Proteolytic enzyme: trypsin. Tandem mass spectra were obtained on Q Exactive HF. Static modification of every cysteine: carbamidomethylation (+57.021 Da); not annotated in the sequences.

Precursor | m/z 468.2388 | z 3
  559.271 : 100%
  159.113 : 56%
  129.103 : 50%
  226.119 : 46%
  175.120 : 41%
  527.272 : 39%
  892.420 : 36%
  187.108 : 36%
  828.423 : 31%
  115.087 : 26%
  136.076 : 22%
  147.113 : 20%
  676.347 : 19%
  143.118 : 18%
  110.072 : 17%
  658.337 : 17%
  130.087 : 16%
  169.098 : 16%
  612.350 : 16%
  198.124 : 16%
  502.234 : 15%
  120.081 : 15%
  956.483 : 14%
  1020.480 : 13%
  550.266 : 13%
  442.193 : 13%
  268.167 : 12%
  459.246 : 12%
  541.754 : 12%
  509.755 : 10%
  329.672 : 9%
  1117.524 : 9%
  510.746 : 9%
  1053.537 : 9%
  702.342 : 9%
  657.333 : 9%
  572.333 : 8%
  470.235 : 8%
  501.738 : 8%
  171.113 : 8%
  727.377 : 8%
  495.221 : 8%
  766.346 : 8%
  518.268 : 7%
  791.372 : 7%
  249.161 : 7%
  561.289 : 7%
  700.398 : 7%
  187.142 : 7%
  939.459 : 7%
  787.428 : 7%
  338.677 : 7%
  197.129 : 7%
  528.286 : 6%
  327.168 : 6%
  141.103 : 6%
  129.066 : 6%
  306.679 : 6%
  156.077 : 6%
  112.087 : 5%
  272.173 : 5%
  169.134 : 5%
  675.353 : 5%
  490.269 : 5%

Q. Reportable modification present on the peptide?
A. Yes, this peptide carries oxidation on M8.

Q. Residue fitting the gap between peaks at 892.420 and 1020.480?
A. A difference of 128.060 is observed; it matches glutamine (Q), residue mass 128.059.

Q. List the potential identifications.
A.
1) VSVPQTDM(+15.99)RPEK: 99%

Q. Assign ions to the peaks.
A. {"y1": 147.113, "y5": 676.347, "y5++": 338.677, "y6": 791.372, "y7": 892.420, "y8": 1020.480, "y8++": 510.746, "y9": 1117.524, "y9++": 559.271, "b2": 187.108, "y1-H2O": 129.103, "y1-NH3": 130.087, "y5-CH4SO": 612.350, "y5-H2O": 658.337, "y5-CH4SO++": 306.679, "y5-H2O++": 329.672, "y6-CH4SO": 727.377, "y7-CH4SO": 828.423, "y8-CH4SO": 956.483, "y8-H2O++": 501.738, "y8-NH3++": 502.234, "y9-CH4SO": 1053.537, "y9-CH4SO++": 527.272, "y9-H2O++": 550.266, "b2-H2O": 169.098, "b3-H2O": 268.167, "a2": 159.113, "int VP-CO": 169.134, "int VP": 197.129, "int PQ-CO": 198.124, "int PQ": 226.119, "int PQT": 327.168, "int PQTD": 442.193, "imm(R-NH3)": 112.087}

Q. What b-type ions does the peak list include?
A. b2.

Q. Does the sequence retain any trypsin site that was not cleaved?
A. None present.